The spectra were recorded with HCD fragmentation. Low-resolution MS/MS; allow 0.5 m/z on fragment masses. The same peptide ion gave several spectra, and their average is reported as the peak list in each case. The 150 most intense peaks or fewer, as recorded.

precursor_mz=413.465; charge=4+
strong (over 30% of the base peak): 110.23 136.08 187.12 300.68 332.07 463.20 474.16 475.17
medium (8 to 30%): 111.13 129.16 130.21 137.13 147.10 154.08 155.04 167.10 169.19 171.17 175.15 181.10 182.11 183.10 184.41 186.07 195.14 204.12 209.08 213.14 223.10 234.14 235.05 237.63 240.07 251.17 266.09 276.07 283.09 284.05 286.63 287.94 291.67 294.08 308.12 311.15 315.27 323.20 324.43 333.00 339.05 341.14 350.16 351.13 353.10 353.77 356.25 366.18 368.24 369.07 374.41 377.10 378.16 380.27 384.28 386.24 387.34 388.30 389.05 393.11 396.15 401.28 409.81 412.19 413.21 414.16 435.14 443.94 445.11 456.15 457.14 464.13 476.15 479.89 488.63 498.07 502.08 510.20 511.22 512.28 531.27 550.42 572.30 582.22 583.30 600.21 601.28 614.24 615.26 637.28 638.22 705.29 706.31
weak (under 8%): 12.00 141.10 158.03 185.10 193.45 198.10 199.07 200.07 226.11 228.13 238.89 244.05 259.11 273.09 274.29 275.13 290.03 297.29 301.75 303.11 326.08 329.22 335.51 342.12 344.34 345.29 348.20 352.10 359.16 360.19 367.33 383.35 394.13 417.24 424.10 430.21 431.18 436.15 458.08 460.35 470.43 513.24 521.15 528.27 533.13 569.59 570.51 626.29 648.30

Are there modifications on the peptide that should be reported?
Yes, this peptide has oxidation on M6.

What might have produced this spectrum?
QATINM[Oxidation]GTIGHVAHGK
Conf.: 0.99
Next best: none

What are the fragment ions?
immonium H at 110.23, y1 at 147.10, y2-H2O at 186.07, b2 at 200.07, y2 at 204.12, a3 at 273.09, b3-H2O at 283.09, y3 at 341.14, b4-H2O at 396.15, y8++ at 409.81, y9++ at 460.35, b9++ at 474.16, b5-H2O at 510.20, y5 at 511.22, b5 at 528.27, y6 at 648.30, y7 at 705.29, y7 13C at 706.31

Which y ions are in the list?
y1, y2, y3, y5, y6, y7, y8 and y9.

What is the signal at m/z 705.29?
m/z 705.29 is y7: the last 7 residues (GHVAHGK), charge 1+.

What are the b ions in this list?
b2, b5 and b9.